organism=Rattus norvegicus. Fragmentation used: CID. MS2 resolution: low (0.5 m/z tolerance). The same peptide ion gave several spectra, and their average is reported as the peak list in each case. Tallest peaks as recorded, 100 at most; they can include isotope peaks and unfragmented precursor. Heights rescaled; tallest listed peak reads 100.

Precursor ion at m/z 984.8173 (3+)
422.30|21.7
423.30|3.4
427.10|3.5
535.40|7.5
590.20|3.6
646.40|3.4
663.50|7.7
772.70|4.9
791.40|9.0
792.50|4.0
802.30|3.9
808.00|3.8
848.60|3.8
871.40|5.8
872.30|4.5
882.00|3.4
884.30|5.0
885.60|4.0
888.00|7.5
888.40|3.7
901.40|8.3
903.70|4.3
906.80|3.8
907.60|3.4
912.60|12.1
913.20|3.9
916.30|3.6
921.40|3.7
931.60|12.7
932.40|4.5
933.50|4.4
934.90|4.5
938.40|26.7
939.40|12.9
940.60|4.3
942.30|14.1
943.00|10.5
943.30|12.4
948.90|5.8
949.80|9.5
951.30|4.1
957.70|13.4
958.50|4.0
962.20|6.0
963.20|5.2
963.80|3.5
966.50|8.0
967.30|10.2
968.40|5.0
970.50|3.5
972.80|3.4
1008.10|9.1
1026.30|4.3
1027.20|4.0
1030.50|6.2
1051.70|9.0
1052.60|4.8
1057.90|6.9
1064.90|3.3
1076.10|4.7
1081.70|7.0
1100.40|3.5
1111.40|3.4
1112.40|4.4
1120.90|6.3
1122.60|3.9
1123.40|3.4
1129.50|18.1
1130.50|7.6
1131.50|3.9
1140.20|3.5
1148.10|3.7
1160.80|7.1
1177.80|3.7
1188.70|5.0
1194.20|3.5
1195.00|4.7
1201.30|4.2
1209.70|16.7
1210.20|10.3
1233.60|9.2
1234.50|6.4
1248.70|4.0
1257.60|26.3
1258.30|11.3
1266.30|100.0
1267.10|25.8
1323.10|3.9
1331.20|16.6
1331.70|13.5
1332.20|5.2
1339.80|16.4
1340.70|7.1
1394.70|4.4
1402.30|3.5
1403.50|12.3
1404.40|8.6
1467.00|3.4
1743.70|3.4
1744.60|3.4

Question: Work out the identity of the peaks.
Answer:
| m/z | ion |
|---|---|
| 422.30 | y3 |
| 423.30 | y3 M+1 |
| 535.40 | y4 |
| 663.50 | y5 |
| 791.40 | y6 |
| 792.50 | y6 M+1 |
| 802.30 | b7 |
| 808.00 | b15(2+) |
| 901.40 | b8 |
| 912.60 | y16(2+) |
| 938.40 | y7 |
| 939.40 | y7 M+1 |
| 1008.10 | b19(2+) |
| 1030.50 | b9 |
| 1051.70 | y8 |
| 1052.60 | y8 M+1 |
| 1076.10 | y19(2+) |
| 1122.60 | y9 |
| 1123.40 | y9 M+1 |
| 1129.50 | b10 |
| 1130.50 | b10 M+1 |
| 1140.20 | y20(2+) |
| 1209.70 | y10 or b22(2+) |
| 1257.60 | b11 |
| 1266.30 | b23(2+) |
| 1331.20 | y24(2+) |
| 1339.80 | b24(2+) |
| 1743.70 | b16 |
| 1744.60 | b16 M+1 |

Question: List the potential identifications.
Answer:
#1 QYPPSTQVEVQNDGAESAIFQQLFQK (confidence 99%)

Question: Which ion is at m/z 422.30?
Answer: m/z 422.30: y3, the last 3 residues (FQK), charge 1+.

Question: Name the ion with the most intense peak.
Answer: It is b23(2+) at m/z 1266.30: the first 23 residues (QYPPSTQVEVQNDGAESAIFQQL), charge 2+.

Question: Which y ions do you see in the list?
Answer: y3, y4, y5, y6, y7, y8, y9, y16, y19, y20 and y24.